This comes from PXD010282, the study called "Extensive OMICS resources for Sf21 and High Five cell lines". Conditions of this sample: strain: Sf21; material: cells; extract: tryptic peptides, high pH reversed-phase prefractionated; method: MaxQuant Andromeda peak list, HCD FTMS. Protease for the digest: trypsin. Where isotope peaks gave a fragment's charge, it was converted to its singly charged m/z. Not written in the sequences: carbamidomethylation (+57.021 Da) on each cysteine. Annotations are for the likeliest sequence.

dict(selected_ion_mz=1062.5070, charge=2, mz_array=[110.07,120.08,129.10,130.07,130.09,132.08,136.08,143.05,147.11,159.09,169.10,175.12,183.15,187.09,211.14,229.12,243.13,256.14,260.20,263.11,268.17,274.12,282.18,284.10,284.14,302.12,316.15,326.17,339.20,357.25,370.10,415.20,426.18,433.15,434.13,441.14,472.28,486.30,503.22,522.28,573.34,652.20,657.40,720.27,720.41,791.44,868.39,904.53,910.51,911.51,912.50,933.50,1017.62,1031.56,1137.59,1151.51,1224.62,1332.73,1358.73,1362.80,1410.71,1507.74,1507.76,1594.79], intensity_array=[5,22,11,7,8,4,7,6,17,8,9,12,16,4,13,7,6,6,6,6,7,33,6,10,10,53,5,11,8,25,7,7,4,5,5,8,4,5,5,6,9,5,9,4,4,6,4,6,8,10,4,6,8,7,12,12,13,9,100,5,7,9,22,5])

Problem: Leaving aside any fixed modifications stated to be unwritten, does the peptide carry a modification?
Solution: No modification to report.

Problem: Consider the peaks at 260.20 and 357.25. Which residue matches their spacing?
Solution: The distance between the peaks is 97.05, which fits the residue mass of proline (P), 97.05.

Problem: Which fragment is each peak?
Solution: F immonium = 120.08; y1-H2O = 129.10; y1-NH3 = 130.09; y1 = 147.11; W immonium = 159.09; y2 = 260.20; a2 = 274.12; b2-H2O = 284.10; b2 = 302.12; int(LDS) = 316.15; int(DPL) = 326.17; y3 = 357.25; b3 = 415.20; y4 = 472.28; y6 = 657.40; y8 = 933.50; y10 = 1137.59; y11 = 1224.62; y12 = 1410.71; y13 = 1507.76; y14 = 1594.79

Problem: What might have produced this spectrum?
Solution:
* DWLDSPWSGFFEGKDPLK [almost certain]

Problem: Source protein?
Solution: 2-oxoglutarate dehydrogenase, mitochondrial (LOC118281649, A0A9R0F0T0, Spodoptera frugiperda), residues 596 to 613; it is shared, with other genes numbering 3.

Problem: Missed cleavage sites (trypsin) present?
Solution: No cut occurred after K14, so the count is 1.

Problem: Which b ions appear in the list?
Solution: b2 and b3.

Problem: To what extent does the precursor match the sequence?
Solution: A theoretical m/z of 1062.5073 puts the error at -0.3 ppm.